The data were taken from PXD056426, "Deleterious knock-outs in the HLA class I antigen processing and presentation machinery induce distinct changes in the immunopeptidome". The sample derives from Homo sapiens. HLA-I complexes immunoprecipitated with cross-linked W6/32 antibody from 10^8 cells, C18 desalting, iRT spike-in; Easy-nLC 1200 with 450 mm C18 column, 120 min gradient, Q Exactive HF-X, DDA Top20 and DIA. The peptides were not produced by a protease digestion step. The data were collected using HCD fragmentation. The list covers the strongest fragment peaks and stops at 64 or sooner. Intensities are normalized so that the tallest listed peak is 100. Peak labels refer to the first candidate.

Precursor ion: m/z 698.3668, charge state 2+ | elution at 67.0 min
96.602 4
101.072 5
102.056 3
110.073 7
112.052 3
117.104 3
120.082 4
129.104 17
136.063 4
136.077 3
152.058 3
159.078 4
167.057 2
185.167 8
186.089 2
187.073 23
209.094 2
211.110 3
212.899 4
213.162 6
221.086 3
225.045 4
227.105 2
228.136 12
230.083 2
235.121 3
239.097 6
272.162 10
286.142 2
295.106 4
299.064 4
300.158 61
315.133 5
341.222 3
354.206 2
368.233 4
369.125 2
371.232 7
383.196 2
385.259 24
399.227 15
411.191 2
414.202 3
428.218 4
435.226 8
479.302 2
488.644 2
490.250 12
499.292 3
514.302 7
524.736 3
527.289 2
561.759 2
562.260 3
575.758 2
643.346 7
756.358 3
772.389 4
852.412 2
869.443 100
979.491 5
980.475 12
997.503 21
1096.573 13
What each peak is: 385.259 y3, 514.302 y4, 643.346 y5, 772.389 y6, 869.443 y7, 435.226 y7++, 997.503 y8, 1096.573 y9, 187.073 b2, 300.158 b3, 399.227 b4, 527.289 b5, 368.233 y3-NH3, 852.412 y7-NH3, 979.491 y8-H2O, 980.475 y8-NH3, 490.250 y8-H2O++, 159.078 a2, 272.162 a3, 371.232 a4, 499.292 a5, 185.167 int IV-CO, 209.094 int PE-H2O, 213.162 int IV, 227.105 int PE, 228.136 int VQ, 341.222 int IVQ, 101.072 immonium Q, 102.056 immonium E
Matches:
  GEIVQPEEEPRL | 99%
Formula: C60H98N16O22 | Matched intensity: 76% | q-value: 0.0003 | Taxon: Homo sapiens | Observed mass: 1394.719 Da